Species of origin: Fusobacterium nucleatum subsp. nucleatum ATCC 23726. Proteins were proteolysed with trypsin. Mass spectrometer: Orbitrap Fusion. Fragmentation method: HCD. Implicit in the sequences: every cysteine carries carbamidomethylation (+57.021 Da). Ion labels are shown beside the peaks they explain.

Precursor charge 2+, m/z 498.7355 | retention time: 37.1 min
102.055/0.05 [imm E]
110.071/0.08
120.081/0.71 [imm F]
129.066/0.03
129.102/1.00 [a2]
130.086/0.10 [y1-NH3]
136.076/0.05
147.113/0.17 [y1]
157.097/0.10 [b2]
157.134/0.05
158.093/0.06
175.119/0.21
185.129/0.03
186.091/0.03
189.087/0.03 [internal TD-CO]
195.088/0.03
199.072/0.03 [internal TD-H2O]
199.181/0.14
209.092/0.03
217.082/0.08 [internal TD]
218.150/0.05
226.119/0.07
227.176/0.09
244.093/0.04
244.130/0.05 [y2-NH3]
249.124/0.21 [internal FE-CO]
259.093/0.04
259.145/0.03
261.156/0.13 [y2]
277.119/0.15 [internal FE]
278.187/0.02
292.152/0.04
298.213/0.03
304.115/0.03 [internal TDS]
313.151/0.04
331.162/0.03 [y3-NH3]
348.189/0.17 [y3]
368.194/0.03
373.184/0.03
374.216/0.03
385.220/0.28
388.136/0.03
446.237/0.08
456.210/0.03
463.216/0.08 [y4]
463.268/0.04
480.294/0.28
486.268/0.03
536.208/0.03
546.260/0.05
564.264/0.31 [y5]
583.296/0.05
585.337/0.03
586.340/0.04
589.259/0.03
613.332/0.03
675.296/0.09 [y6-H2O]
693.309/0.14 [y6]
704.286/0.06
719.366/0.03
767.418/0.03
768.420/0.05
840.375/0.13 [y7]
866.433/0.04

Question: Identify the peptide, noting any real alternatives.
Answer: {"GVFETDSNK": 0.99}